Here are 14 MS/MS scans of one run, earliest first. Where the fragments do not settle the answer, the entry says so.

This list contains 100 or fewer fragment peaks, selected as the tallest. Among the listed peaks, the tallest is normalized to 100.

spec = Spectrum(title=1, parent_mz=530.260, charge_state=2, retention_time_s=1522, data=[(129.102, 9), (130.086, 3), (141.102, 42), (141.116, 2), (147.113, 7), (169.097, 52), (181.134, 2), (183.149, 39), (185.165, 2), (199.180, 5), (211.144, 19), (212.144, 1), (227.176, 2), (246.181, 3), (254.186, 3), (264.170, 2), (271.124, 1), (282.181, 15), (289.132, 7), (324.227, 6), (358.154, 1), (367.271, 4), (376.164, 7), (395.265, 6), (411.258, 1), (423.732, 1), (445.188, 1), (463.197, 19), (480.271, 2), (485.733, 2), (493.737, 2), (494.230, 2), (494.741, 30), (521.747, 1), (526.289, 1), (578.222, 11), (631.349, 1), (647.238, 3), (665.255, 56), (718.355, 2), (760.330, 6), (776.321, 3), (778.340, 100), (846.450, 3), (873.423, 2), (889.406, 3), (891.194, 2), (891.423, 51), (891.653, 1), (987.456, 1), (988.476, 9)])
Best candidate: APILSDSS[Dehydrated]C[Carbamidomethyl]K, 0.85
Calculated monoisotopic mass: 1058.5066 Da | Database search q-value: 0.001 | Measured neutral mass: 1058.505 Da
Fragment assignments:
ion	m/z
y1-H2O	129.102
y1-NH3	130.086
a2	141.102
y1	147.113
b2	169.097
internal-PI-CO	183.149
internal-IL-CO	199.180
internal-PI	211.144
internal-IL	227.176
a3	254.186
b3-H2O	264.170
b3	282.181
y2-H2O	289.132
internal-PIL	324.227
y3-H2O	358.154
a4	367.271
y3	376.164
b4	395.265
internal-PILS	411.258
y4-H2O	445.188
y4	463.197
y9-H2O^2	485.733
y9^2	494.741
precursor-NH3^2	521.747
internal-PILSD	526.289
y5	578.222
y6	665.255
y7-H2O	760.330
y7	778.340
y8	891.423
y9	988.476

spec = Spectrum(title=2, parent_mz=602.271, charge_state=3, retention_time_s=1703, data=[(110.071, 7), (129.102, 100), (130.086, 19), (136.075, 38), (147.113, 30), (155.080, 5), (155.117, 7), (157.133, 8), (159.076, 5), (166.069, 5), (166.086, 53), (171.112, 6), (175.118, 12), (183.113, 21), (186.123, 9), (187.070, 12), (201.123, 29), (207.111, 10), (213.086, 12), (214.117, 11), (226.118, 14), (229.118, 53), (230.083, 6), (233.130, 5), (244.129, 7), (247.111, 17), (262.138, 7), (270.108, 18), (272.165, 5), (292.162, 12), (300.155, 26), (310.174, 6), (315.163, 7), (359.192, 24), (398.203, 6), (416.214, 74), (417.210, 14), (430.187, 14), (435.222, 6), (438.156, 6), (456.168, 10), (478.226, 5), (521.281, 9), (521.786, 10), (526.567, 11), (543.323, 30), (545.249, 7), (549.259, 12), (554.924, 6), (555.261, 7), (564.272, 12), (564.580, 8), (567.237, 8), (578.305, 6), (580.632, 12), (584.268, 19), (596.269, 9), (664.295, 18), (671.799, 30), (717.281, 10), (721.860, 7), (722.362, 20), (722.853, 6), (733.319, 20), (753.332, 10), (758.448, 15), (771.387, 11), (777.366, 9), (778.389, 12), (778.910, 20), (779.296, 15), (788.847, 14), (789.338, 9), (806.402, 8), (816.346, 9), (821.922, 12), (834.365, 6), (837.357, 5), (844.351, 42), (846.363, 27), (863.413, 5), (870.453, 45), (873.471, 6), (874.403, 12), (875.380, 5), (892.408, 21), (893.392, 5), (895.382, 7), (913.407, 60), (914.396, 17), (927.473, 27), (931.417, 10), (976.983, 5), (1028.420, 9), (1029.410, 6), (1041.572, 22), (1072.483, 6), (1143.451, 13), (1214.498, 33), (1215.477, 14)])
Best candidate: LDAYKADDPT[Dehydrated]MGEGPDK, 0.70; LDAYKADDPTMGE[Dehydrated]GPDK, 0.05
The site of the modification is ambiguous.
Measured neutral mass: 1803.791 Da
Fragment assignments, assuming the first:
ion	m/z
y1-H2O	129.102
y1-NH3	130.086
Y immonium	136.075
y1	147.113
internal-GP	155.080
internal-DA-CO	159.076
internal-DA	187.070
a2	201.123
internal-DP	213.086
b2	229.118
y2-H2O	244.129
y2	262.138
internal-GPD	270.108
b3	300.155
y3	359.192
y4-H2O	398.203
y4	416.214
internal-DAYK	478.226
y5	545.249
y16^3	564.580
y6-H2O	584.268
precursor-H2O^3	596.269
y13^2	671.799
y7	733.319
y14^2	753.332
b7	777.366
y15^2	788.847
y8	816.346
y16-H2O^2	837.357
y16^2	846.363
b8-H2O	874.403
b8-NH3	875.380
b8	892.408
y9	913.407
y10	1028.420
b10	1072.483
y11	1143.451
y12	1214.498

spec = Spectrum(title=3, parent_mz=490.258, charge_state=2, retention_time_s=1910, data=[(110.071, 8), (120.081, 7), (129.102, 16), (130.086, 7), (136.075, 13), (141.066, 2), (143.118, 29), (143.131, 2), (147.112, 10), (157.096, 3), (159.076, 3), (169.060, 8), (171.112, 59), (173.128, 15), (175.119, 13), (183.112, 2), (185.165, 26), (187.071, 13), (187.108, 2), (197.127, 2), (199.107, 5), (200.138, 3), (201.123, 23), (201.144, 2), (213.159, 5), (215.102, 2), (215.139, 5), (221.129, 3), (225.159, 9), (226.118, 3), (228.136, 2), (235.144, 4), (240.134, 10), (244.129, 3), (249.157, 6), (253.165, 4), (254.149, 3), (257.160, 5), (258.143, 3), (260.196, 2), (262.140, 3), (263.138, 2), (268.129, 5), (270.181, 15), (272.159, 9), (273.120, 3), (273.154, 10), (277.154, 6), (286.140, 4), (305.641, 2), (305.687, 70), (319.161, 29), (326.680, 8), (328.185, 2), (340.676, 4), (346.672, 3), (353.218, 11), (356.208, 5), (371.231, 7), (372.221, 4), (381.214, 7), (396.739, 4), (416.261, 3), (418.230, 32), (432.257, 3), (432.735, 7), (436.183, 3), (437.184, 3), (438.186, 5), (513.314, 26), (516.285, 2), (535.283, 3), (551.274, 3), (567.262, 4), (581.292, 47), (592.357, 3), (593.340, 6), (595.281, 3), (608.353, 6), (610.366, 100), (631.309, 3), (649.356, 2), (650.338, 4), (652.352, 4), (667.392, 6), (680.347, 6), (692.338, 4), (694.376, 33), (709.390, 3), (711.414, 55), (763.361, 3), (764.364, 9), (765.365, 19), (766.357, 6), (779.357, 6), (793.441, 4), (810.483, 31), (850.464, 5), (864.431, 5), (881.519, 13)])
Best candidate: EGVLYVGS[Formyl]K, 0.90
Calculated monoisotopic mass: 978.5022 Da | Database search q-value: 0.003 | Measured neutral mass: 978.501 Da
Fragment assignments:
ion	m/z
y1-H2O	129.102
y1-NH3	130.086
Y immonium	136.075
y1	147.112
a2	159.076
b2-H2O	169.060
b2	187.071
y2-H2O	244.129
a3	258.143
y2	262.140
b3-H2O	268.129
internal-GVL	270.181
b3	286.140
y3	319.161
b4-H2O	381.214
y4	418.230
y5	581.292
y6	694.376
y7	793.441
y8	850.464

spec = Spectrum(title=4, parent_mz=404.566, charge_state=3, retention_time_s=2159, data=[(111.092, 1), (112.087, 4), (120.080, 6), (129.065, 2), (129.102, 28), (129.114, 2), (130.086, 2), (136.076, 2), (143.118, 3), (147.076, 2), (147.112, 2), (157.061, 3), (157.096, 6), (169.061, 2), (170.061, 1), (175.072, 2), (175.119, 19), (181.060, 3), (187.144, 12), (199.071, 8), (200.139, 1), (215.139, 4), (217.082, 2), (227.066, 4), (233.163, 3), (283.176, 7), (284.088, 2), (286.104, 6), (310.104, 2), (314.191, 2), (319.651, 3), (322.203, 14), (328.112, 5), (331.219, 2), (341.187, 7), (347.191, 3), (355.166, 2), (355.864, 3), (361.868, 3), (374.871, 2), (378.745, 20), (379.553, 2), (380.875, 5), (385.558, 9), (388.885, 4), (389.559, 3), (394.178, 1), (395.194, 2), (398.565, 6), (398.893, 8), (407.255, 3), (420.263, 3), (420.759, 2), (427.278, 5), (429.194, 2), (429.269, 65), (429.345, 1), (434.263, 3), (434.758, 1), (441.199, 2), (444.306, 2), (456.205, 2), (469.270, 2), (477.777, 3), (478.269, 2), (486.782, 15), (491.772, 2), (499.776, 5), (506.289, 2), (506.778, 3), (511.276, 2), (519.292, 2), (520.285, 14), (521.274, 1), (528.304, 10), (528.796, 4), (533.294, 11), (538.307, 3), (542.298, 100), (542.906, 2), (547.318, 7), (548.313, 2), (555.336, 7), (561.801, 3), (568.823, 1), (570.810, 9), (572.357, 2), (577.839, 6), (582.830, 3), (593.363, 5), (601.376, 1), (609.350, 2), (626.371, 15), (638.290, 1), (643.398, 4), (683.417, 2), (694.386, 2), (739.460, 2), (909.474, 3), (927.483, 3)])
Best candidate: GVT[Dehydrated]DTLAQIRR, 0.80; GVTD[Dehydrated]TLAQIRR, 0.05
The site of the modification is ambiguous.
Measured neutral mass: 1210.676 Da
Fragment assignments, assuming the first:
ion	m/z
R-NH3 immonium	112.087
a2	129.102
R immonium	129.114
b2	157.096
y1	175.119
internal-T[Dehydrated]D-H2O	181.060
internal-TL-CO	187.144
internal-T[Dehydrated]D	199.071
internal-TL	215.139
internal-DT	217.082
y2-NH3	314.191
y5^2	322.203
y2	331.219
b4	355.166
y6^2	378.745
y10^3	385.558
precursor-H2O^3	398.565
precursor-NH3^3	398.893
y7-H2O^2	420.263
y7-NH3^2	420.759
y3-NH3	427.278
y7^2	429.269
y3	444.306
b5	456.205
y8-H2O^2	477.777
y8-NH3^2	478.269
y8^2	486.782
b10^2	519.292
y9^2	528.304
y4-NH3	555.336
y10-H2O^2	568.823
y4	572.357
y10^2	577.839
y5-NH3	626.371
y5	643.398
y6-NH3	739.460

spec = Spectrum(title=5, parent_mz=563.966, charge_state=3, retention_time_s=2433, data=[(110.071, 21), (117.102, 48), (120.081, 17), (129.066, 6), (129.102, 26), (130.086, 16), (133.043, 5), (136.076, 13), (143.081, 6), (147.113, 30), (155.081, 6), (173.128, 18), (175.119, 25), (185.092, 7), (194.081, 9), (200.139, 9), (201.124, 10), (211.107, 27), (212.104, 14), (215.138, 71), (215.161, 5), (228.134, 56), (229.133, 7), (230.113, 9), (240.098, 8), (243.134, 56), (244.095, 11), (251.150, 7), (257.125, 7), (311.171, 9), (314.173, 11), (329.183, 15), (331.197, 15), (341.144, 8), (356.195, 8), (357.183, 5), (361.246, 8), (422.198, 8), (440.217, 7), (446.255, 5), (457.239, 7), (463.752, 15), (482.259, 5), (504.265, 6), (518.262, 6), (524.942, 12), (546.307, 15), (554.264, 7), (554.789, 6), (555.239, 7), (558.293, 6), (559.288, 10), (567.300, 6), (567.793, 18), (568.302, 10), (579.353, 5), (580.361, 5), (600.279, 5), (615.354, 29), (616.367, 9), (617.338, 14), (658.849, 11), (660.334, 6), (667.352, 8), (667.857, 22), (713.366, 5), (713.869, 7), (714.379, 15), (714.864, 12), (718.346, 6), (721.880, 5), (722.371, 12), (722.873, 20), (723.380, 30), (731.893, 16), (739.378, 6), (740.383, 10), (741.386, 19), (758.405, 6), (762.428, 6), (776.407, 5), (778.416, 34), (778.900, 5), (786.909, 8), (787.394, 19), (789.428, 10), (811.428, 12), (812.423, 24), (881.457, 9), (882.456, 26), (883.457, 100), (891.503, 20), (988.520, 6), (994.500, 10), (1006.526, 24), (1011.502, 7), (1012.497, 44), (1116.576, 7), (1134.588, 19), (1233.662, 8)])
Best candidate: none found
Measured neutral mass: 1688.876 Da

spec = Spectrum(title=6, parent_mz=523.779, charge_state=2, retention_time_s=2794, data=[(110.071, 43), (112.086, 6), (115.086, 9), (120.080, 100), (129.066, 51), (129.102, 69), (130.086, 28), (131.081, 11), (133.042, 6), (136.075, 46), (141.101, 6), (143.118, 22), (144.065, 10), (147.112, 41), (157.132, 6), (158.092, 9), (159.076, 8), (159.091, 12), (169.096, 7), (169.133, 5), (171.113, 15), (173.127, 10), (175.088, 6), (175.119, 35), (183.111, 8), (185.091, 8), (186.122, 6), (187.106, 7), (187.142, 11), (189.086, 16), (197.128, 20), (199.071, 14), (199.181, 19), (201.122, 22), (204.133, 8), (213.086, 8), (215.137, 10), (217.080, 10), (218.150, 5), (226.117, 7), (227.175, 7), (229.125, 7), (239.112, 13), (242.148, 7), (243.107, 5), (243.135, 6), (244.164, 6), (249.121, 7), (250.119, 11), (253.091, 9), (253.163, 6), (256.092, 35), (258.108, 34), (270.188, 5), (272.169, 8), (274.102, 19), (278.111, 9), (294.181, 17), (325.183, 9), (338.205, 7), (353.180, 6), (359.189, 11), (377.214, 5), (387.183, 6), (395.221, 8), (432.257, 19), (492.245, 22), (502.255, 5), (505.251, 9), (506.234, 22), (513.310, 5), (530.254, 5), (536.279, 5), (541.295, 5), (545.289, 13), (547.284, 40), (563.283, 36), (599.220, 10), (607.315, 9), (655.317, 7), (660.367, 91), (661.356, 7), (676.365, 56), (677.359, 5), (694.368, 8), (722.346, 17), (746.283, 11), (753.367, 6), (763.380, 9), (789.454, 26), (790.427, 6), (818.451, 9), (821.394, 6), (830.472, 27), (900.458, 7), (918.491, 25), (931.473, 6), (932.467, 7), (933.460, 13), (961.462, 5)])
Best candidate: GAEILADT[Dehydrated]FK, 0.65; GAEILAD[Dehydrated]TFK, 0.20
The site of the modification is ambiguous.
Measured neutral mass: 1045.543 Da
Fragment assignments, assuming the first:
ion	m/z
F immonium	120.080
b2	129.066
y1-H2O	129.102
y1-NH3	130.086
y1	147.112
b3	258.108
y2	294.181
b4-H2O	353.180
y3	377.214
y4	492.245
y5	563.283
y6	676.365
b8	753.367
y7	789.454
y8	918.491

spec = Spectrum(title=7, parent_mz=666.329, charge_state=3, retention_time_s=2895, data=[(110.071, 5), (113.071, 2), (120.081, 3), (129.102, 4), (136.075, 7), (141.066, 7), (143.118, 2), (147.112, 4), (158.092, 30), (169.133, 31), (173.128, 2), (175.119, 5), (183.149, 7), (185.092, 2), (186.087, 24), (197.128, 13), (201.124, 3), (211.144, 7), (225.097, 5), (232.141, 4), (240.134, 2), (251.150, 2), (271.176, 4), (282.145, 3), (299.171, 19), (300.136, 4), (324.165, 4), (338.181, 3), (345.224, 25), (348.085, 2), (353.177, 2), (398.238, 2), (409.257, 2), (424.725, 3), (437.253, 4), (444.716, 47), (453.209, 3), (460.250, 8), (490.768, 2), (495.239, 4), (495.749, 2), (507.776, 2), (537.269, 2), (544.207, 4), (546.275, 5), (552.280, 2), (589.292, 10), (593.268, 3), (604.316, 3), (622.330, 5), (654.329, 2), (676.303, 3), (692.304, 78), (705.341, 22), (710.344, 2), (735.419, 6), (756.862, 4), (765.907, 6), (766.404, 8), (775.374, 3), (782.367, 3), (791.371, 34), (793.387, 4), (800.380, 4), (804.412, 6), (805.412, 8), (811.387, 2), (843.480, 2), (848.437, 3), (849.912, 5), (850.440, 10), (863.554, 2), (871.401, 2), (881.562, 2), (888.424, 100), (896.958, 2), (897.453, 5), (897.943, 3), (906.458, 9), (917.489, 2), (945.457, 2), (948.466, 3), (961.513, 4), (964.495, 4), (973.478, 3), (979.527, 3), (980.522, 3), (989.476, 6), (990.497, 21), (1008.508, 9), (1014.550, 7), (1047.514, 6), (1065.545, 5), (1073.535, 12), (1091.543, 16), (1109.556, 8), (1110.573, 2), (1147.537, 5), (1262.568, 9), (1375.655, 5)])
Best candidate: NALVSHLDGTTPVCEDIGR, 0.99
Calculated monoisotopic mass: 1995.9684 Da | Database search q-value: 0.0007 | Measured neutral mass: 1995.965 Da
Fragment assignments:
ion	m/z
H immonium	110.071
a2	158.092
internal-PV-CO	169.133
y1	175.119
b2	186.087
internal-PV	197.128
internal-SH	225.097
y2	232.141
internal-HL	251.150
a3	271.176
b3-NH3	282.145
b3	299.171
internal-PVC	300.136
internal-VSH	324.165
internal-SHL	338.181
y3	345.224
internal-CED	348.085
b4	398.238
internal-LVSH	437.253
y8^2	444.716
internal-SHLD	453.209
y4	460.250
y9^2	495.239
b10-H2O^2	495.749
internal-PVCED	544.207
b11-H2O^2	546.275
y5	589.292
b6-H2O	604.316
b6	622.330
y6	692.304
b7	735.419
y14^2	756.862
y7	791.371
y15^2	800.380
y16^2	849.912
b8	850.440
y8-NH3	871.401
y8	888.424
y17-H2O^2	897.453
y17-NH3^2	897.943
y17^2	906.458
a10	980.522
y9	989.476
b10-H2O	990.497
b10	1008.508
b11-H2O	1091.543
b11	1109.556
y11	1147.537
y12	1262.568
y13	1375.655

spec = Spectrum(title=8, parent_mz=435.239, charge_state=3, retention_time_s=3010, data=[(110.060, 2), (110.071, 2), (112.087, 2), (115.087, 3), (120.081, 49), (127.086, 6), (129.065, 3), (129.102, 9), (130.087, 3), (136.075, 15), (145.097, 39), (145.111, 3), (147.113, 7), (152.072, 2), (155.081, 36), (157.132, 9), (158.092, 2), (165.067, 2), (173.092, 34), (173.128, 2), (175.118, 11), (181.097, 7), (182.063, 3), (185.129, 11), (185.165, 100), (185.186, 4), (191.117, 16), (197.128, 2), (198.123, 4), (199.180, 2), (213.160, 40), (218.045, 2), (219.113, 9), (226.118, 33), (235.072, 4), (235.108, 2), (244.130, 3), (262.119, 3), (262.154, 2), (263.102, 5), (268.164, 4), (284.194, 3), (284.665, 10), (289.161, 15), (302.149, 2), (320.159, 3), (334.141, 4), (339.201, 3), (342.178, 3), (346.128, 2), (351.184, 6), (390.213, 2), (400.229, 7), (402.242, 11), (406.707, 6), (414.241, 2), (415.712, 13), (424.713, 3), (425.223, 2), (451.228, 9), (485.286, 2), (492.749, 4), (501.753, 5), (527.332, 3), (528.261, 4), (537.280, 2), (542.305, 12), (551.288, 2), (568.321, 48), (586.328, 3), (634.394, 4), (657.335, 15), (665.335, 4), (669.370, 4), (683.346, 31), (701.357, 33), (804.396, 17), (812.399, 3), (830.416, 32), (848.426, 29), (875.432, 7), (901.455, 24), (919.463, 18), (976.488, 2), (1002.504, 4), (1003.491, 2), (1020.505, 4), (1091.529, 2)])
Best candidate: VLATAFDTT[Dehydrated]LGGR, 0.65; VLATAFDT[Dehydrated]TLGGR, 0.20
The site of the modification is ambiguous.
Measured neutral mass: 1302.695 Da
Fragment assignments, assuming the first:
ion	m/z
R-NH3 immonium	112.087
F immonium	120.081
internal-AT-CO	145.097
internal-AT-H2O	155.081
internal-LA-CO	157.132
y1-NH3	158.092
internal-AT	173.092
y1	175.118
internal-LA	185.129
a2	185.165
internal-AF-CO	191.117
internal-T[Dehydrated]L	197.128
b2	213.160
internal-AF	219.113
internal-ATA-H2O	226.118
internal-FD-CO	235.108
internal-ATA	244.130
internal-FD	263.102
b3	284.194
y6-H2O^2	284.665
y3	289.161
internal-TAF-H2O	302.149
internal-TAF	320.159
internal-AFD	334.141
y7-H2O^2	342.178
y7^2	351.184
y4	402.242
y8-H2O^2	415.712
y8^2	424.713
y9-H2O^2	451.228
y5	485.286
y10-H2O^2	501.753
y11-H2O^2	537.280
y6-H2O	568.321
y6	586.328
y7-H2O	683.346
y7	701.357
y8-H2O	830.416
y8	848.426
y9-H2O	901.455
y9	919.463
y10-H2O	1002.504
y10-NH3	1003.491
y10	1020.505
y11	1091.529

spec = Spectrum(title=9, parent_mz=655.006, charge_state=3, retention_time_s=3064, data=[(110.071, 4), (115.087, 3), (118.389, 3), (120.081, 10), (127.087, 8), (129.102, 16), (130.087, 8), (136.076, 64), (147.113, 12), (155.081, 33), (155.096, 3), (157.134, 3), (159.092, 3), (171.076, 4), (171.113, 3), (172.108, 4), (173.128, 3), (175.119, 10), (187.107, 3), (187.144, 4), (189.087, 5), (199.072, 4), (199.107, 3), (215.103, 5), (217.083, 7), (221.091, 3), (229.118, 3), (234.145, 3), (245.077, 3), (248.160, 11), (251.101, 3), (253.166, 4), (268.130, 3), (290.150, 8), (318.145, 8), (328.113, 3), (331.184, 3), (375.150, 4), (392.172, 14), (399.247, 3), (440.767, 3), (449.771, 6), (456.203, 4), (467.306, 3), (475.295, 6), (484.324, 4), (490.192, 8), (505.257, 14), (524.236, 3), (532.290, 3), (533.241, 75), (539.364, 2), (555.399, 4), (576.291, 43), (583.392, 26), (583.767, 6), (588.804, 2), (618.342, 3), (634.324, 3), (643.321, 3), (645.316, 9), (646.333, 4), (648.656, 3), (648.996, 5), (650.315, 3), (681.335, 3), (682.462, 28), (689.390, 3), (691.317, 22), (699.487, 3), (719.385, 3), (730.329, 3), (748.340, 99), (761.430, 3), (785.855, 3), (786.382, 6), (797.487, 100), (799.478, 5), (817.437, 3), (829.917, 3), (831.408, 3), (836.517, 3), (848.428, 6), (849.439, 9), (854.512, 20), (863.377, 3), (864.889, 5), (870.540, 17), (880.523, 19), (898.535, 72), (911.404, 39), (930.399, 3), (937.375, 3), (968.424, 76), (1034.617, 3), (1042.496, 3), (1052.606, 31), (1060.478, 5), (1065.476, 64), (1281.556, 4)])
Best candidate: LRLTVVDTPGYGDAINCR, 0.99
Calculated monoisotopic mass: 1961.9993 Da | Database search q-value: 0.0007 | Measured neutral mass: 1961.996 Da
Fragment assignments:
ion	m/z
b2-NH3^2	127.087
Y immonium	136.076
internal-PG	155.081
internal-TP-CO	171.113
y1	175.119
internal-VD-CO	187.107
internal-DT-CO	189.087
internal-DT-H2O	199.072
internal-TP	199.107
internal-VD	215.103
internal-DT	217.083
internal-GY	221.091
b2-NH3	253.166
internal-PGY	318.145
y3	392.172
b7^2	399.247
b8-H2O^2	440.767
b8^2	449.771
y8^2	456.203
b4	484.324
internal-PGYGD	490.192
y4	505.257
y10-H2O^2	524.236
y10^2	533.241
a5	555.399
y5	576.291
b5	583.392
y11^2	583.767
b6	682.462
y6	691.317
y7-H2O	730.329
y7	748.340
b7	797.487
a8	870.540
b8-H2O	880.523
b8	898.535
y8	911.404
y9	968.424
b10	1052.606
y10	1065.476
y12	1281.556

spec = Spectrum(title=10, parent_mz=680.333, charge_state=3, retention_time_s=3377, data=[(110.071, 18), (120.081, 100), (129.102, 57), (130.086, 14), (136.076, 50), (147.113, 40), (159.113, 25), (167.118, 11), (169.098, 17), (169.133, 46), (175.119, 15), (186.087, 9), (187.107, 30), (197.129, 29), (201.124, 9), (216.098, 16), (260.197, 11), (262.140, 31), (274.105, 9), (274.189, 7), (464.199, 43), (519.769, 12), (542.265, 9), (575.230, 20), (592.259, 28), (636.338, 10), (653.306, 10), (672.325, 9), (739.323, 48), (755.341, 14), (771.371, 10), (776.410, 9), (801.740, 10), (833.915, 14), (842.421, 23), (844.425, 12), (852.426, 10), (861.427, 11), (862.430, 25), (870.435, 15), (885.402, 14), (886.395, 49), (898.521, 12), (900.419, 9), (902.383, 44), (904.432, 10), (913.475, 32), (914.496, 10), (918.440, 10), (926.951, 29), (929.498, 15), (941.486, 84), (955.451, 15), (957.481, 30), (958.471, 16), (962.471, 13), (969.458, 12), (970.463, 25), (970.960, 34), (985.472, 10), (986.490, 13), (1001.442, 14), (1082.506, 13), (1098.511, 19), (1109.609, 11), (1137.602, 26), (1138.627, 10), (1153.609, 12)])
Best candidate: VSEGPRPFAP[Oxidation]VFFQSDDK, 0.65
Measured neutral mass: 2037.977 Da
Fragment assignments:
ion	m/z
F immonium	120.081
y1-H2O	129.102
y1-NH3	130.086
y1	147.113
a2	159.113
b2-H2O	169.098
b2	187.107
internal-QS	216.098
y2	262.140
internal-SEG	274.105
y4	464.199
y5-NH3	575.230
y5	592.259
y6	739.323
y14^2	833.915
y15^2	862.430
y7	886.395
y16-NH3^2	918.440
y16^2	926.951
b9	941.486
y17^2	970.463
y17^2 M+1	970.960
y8	985.472
y9	1098.511
b11	1153.609

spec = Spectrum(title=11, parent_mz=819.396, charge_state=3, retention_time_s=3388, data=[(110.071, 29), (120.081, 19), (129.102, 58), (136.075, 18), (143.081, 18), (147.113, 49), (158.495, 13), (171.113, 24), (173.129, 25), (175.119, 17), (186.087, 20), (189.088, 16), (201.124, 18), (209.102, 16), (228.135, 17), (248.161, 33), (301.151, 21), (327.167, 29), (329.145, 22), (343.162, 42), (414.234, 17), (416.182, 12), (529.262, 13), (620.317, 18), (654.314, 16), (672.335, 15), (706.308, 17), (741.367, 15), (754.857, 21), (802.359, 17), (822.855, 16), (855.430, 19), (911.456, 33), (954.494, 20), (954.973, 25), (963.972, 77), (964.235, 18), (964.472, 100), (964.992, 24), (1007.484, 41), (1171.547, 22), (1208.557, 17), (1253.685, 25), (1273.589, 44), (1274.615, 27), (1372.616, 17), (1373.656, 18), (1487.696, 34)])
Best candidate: LGGDVSPTQIDVSQFGSFKEDTK isolated at M+1, 0.75; LGGDVSPTQ[Deamidated]IDVSQFGSFKEDTK, 0.10
Measured neutral mass: 2455.166 Da (M+1 peak)
Fragment assignments, assuming the first:
ion	m/z
F immonium	120.081
y1-H2O	129.102
y1	147.113
b2	171.113
b3	228.135
y2	248.161
internal-PTQ	327.167
internal-GGDV	329.145
b4	343.162
b6	529.262
y5	620.317
b9	855.430
y8	911.456
y17-H2O^2	954.973
y17^2	963.972
y17^2 M+1	964.472
y18^2	1007.484
y22^2	1171.547
y11	1273.589
y13	1487.696

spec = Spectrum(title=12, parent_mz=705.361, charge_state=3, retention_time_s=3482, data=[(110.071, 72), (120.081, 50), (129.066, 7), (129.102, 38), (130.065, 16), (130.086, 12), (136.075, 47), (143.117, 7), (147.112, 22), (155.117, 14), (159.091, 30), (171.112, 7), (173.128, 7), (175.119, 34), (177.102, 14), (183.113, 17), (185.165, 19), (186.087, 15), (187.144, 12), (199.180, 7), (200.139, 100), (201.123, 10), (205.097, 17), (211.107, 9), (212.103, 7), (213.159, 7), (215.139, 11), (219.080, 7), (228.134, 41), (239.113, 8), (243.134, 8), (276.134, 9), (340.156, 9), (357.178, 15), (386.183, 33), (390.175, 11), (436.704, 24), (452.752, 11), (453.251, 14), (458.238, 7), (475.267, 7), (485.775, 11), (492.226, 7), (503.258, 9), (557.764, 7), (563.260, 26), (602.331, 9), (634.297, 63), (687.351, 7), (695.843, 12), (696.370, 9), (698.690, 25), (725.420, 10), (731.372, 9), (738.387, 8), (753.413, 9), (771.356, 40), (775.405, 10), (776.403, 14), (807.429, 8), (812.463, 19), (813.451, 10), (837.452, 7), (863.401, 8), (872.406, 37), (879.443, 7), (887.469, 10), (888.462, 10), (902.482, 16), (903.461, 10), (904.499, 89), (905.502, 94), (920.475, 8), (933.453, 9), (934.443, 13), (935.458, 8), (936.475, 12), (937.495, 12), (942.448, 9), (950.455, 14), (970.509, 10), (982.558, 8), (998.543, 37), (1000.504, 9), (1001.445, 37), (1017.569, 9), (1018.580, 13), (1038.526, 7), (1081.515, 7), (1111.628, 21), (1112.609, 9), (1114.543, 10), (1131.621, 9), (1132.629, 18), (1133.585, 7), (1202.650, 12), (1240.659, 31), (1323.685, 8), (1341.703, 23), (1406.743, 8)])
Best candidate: LVNRIESWLETHAMQER isolated at M+2, 0.99
Calculated monoisotopic mass: 2111.0582 Da | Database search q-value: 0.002 | Measured neutral mass: 2113.061 Da (M+2 peak)
Fragment assignments:
ion	m/z
H immonium	110.071
W immonium	159.091
y1	175.119
a2	185.165
b2	213.159
y6^2	386.183
y7^2	436.704
y8-H2O^2	492.226
y9^2	557.764
y4	563.260
y5	634.297
precursor-H2O^3	698.690
b6	725.420
b12-NH3^2	731.372
y6	771.356
b13^2	775.405
b7	812.463
y7	872.406
y15^2	950.455
b8	998.543
y8	1001.445
b9	1111.628
y9	1114.543
b10	1240.659
b11-H2O	1323.685
b11	1341.703

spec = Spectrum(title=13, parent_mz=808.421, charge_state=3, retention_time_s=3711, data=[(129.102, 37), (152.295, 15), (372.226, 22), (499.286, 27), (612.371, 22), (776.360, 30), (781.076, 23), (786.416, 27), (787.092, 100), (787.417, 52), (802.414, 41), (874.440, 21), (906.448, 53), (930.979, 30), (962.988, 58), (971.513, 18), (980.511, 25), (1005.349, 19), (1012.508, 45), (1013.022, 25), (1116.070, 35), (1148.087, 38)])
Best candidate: KGDVVIVLTGW[Dioxidation]RPGSGFTNTMR, 0.20; KGDVVIVLTGWRPGSGFTNTM[Dioxidation]R, 0.10
The site of the modification is ambiguous.
Measured neutral mass: 2422.241 Da
Fragment assignments, assuming the first:
ion	m/z
b5	499.286
b6	612.371
precursor-H2O^3	802.414
y16^2	906.448
y17^2	962.988
b21-H2O^2	1116.070
y21^2	1148.087

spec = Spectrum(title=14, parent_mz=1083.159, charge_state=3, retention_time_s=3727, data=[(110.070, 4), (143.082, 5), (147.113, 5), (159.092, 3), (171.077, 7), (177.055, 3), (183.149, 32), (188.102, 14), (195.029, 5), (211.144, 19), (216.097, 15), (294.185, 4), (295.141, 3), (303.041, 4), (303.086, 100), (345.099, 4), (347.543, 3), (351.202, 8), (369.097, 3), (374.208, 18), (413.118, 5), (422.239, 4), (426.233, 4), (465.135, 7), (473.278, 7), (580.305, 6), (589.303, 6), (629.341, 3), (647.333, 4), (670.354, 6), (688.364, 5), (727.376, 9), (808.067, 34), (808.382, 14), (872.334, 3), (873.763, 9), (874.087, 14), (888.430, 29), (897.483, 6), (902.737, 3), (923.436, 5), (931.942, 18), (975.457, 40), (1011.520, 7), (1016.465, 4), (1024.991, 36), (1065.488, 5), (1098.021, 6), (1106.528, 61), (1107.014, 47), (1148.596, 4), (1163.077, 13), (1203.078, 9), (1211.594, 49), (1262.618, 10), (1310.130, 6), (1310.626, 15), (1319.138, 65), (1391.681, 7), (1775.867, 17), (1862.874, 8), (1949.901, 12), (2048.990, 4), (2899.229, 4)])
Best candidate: unassigned
Measured neutral mass: 3246.455 Da

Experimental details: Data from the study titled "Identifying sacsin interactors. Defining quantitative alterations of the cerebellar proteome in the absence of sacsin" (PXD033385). Species listed for the study: Homo sapiens and Mus musculus. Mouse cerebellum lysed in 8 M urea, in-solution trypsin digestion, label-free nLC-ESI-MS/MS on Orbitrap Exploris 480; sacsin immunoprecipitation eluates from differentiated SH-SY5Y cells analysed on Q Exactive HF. Experimental condition: strain: C57BL/6; material: cerebellum; genotype: Sacs knockout; extract: whole tissue lysate (8 M urea); method: Orbitrap Exploris 480. The digesting enzyme was trypsin. Fragmentation mode: HCD.